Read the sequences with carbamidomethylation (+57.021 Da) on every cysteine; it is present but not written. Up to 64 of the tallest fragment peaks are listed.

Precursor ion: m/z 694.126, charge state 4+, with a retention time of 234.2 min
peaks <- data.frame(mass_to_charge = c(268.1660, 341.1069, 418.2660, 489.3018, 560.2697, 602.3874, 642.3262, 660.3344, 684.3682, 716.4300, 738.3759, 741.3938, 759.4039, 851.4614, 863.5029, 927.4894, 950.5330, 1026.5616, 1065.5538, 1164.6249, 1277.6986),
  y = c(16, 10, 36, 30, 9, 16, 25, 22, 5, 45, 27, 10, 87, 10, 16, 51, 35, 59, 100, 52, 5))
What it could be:
#1 KAPDFTVPAVLGNGEIVDSFNLASAIK: 99%
Calculated mass: 2772.4698 Da
Bond coverage: 14 of 26
Protein: Thioredoxin peroxidase (tsaA, Q88NW9)
Neutral mass: 2772.475 Da
Stretches of unproven order: K1-T6, P8-A9, L11-G14, S24-K27
Peak labels:
268.1660	VPA internal
418.2660	y4
489.3018	y5
560.2697	PDFTV internal
602.3874	y6
642.3262	b6-H2O
660.3344	b6
684.3682	b14 2+
716.4300	y7
741.3938	b7-H2O
759.4039	b7
863.5029	y8
927.4894	b9
950.5330	y9
1026.5616	b10
1065.5538	y10
1164.6249	y11
1277.6986	y12

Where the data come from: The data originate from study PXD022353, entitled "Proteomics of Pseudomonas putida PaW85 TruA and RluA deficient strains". The biological source of the sample is Pseudomonas putida KT2440. Recorded for this sample: strain: PaW85 (KT2440 isogenic); material: whole cells; genotype: wild type; medium: M9 glucose + casamino acids; time: mid-log phase. Protein cleavage by trypsin. The spectra were recorded on LTQ Orbitrap XL.